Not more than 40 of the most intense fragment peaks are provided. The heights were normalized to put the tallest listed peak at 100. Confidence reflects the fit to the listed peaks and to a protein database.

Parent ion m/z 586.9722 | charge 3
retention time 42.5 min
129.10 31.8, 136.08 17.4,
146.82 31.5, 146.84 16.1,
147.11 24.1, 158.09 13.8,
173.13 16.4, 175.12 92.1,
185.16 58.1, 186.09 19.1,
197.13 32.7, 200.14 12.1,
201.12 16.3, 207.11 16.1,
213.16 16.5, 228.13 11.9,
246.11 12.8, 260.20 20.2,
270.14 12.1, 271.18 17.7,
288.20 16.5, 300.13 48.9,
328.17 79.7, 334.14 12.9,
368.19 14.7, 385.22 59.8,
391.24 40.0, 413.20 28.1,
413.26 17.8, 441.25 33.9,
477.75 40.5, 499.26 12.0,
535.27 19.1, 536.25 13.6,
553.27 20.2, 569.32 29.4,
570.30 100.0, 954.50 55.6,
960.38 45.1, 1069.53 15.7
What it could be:
- ISSAIFADPSTAHINSK: 90%
Modified residues: none
Theoretical neutral mass: 1757.8948 Da
Mass error: -0.0 ppm
Stretches of unproven order: I1-S2, S3-A7, P9-S16
Peak annotations:
129.10 31.8 y1-H2O+, 136.08 17.4 ?,
146.82 31.5 ?, 146.84 16.1 ?,
147.11 24.1 y1+, 158.09 13.8 ?,
173.13 16.4 a2+, 175.12 92.1 ?,
185.16 58.1 ?, 186.09 19.1 ?,
197.13 32.7 ?, 200.14 12.1 ?,
201.12 16.3 b2+, 207.11 16.1 ?,
213.16 16.5 ?, 228.13 11.9 ?,
246.11 12.8 ?, 260.20 20.2 ?,
270.14 12.1 b3-H2O+, 271.18 17.7 ?,
288.20 16.5 ?, 300.13 48.9 ?,
328.17 79.7 ?, 334.14 12.9 ?,
368.19 14.7 ?, 385.22 59.8 ?,
391.24 40.0 ?, 413.20 28.1 ?,
413.26 17.8 ?, 441.25 33.9 ?,
477.75 40.5 y9++, 499.26 12.0 ?,
535.27 19.1 y10++, 536.25 13.6 ?,
553.27 20.2 ?, 569.32 29.4 ?,
570.30 100.0 ?, 954.50 55.6 y9+,
960.38 45.1 ?, 1069.53 15.7 y10+

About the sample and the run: Species sampled: Maribacter sp. MAR_2009_72. Conditions of this sample: strain: MAR_2009_72 (DSM 29384); material: cells; medium: HaHa_100V with 0.3 g/L casamino acids; treatment: galactose; dose: 2 g/L; time: harvest at OD600 0.25. Enzyme: trypsin. Mass spectrometer: Q Exactive HF. Fragmentation method: HCD.